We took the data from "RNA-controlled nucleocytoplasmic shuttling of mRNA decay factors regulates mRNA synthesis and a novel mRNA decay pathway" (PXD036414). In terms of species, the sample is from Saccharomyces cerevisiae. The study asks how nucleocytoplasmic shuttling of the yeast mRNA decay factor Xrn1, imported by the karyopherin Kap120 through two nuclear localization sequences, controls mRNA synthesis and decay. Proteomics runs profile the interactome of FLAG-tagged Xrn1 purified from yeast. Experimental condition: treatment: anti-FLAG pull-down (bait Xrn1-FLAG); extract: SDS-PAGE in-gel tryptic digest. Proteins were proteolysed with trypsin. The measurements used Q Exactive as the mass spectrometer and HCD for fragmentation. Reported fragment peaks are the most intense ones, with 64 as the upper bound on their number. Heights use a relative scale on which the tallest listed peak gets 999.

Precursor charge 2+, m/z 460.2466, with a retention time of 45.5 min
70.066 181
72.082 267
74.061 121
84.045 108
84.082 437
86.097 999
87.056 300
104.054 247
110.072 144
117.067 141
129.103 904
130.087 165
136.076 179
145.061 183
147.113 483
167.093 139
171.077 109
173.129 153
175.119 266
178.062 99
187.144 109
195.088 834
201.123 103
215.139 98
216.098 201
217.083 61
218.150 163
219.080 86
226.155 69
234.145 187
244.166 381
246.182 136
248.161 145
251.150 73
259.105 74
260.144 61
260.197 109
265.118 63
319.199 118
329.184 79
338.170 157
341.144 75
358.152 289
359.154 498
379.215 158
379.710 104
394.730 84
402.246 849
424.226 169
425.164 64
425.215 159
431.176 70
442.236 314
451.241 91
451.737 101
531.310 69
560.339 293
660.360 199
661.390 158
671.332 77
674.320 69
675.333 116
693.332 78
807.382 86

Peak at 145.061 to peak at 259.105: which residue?
The distance between the peaks is 114.044, which fits the residue mass of asparagine (N), 114.043.

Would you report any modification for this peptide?
No reportable modification.

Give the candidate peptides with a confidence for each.
SGNTGALATK (0.99)

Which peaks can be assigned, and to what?
mz,ion
147.113,y1
248.161,y2
319.199,y3
560.339,y6
661.390,y7
145.061,b2
259.105,b3
129.103,y1-18
130.087,y1-17
379.215,y8-18(2+)
379.710,y8-17(2+)
117.067,a2
451.241,p-18(2+)
451.737,p-17(2+)
74.061,immonium T
84.082,immonium K-17
86.097,immonium L/I
87.056,immonium N

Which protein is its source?
Good for full DBP5 activity protein 2 (GFD2, P25370), residues 37 to 46.

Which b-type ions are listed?
b2 and b3.

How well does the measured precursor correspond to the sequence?
The theoretical m/z is 460.2458, which gives an error of +1.7 ppm.